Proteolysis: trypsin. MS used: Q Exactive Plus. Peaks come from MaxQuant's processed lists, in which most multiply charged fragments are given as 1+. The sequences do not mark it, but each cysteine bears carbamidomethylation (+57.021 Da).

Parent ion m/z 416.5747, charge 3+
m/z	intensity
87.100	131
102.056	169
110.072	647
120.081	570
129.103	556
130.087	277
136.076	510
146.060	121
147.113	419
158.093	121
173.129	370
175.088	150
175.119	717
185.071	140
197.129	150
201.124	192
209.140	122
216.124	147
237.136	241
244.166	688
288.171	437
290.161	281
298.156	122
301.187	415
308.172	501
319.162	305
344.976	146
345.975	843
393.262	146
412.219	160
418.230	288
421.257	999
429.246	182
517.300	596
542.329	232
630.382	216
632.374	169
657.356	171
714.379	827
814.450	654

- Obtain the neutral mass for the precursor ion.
  1246.702 Da [(m/z − 1.00728) × 3].

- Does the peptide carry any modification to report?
  None to report.

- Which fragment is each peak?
    421.257 b4+
  714.379 y7+
  244.166 y2+
  110.072 imm. H
  129.103 y1-H2O+
  308.172 b3+
  147.113 y1+
  301.187 y3+
  290.161 b3-H2O+
  130.087 y1-NH3+
  237.136 b2+
  542.329 y5+
  429.246 y4+
  657.356 y6+
  412.219 y4-NH3+
  393.262 a4+
  209.140 a2+

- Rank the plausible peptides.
  HVAILGDLQGPK
How sure: very strong, 99%
Other contenders: nothing close

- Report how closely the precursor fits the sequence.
  The error is -0.9 ppm, given a calculated m/z of 416.5751.

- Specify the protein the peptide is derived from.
  Pyruvate kinase (pykA, A0A144H090), residues 64 to 75 (other genes whose proteins hold it: 2).

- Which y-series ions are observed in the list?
  y1, y2, y3, y4, y5, y6 and y7.

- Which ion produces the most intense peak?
  m/z 421.257 is assigned as b4+, that is, the first 4 residues (HVAI), charge 1+.